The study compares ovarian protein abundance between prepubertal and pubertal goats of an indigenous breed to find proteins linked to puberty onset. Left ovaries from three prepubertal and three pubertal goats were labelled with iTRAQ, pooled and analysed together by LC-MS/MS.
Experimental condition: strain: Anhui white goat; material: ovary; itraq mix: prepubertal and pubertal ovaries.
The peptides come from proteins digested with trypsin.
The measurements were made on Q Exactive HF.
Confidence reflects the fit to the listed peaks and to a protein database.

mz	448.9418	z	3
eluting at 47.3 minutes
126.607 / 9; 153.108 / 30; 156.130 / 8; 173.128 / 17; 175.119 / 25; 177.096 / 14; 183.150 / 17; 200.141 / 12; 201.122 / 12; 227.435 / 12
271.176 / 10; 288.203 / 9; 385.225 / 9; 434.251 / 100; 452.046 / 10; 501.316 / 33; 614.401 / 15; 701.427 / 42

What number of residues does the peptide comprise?
9 residues long.

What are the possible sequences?
[+304.2054]-EPLSLVNLR
Match confidence: 0.99
Other candidates: nothing close

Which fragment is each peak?
434.251 b1
701.427 y6
501.316 y4
175.119 y1
173.128 internal LS-CO
614.401 y5
201.122 internal LS
271.176 y2-NH3
288.203 y2
385.225 y3-NH3